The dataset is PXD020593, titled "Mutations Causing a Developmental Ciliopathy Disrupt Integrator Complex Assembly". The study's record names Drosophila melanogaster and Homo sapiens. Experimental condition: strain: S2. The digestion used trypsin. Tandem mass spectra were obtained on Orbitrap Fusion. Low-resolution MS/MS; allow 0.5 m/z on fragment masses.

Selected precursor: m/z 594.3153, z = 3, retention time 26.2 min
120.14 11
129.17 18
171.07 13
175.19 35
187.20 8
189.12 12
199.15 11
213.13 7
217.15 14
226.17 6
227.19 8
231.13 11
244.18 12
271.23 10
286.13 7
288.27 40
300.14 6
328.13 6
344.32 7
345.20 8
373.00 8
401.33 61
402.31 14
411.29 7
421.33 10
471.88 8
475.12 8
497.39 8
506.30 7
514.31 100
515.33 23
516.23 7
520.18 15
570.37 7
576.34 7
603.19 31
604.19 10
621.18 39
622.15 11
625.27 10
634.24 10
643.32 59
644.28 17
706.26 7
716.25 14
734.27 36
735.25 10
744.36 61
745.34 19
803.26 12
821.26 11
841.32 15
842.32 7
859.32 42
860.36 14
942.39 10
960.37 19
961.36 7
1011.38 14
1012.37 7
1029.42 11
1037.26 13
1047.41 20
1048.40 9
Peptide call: KDFETLSTDTELLLR, probability 0.99
Mods: none
Chemical formula: C78H129N19O28
Share of listed intensity explained: 74%
Backbone bonds with an ion: 12 of 14
Protein match: Integrator complex subunit 1 (IntS1, Q9W1C5)
Location: 1675-1689
Species: Drosophila melanogaster
Neutral mass: 1779.924 Da
Matched peaks: 120.14: immonium F; 175.19: y1; 226.17: b2-H2O; 244.18: b2; 288.27: y2; 373.00: b3-H2O or y6^2; 401.33: y3; 402.31: y3 iso1; 411.29: b7^2; 421.33: y7-H2O^2; 471.88: y8-H2O^2; 514.31: y4; 515.33: y4 iso1; 520.18: b4; 603.19: b5-H2O; 621.18: b5; 622.15: b5 iso1; 625.27: y5-H2O or b11-H2O^2; 634.24: b11^2; 643.32: y5; 644.28: y5 iso1; 706.26: a6; 716.25: b6-H2O; 734.27: b6; 735.25: b6 iso1; 744.36: y6; 745.34: y6 iso1; 821.26: b7; 859.32: y7; 860.36: y7 iso1; 960.37: y8; 961.36: y8 iso1; 1037.26: b9; 1047.41: y9; 1048.40: y9 iso1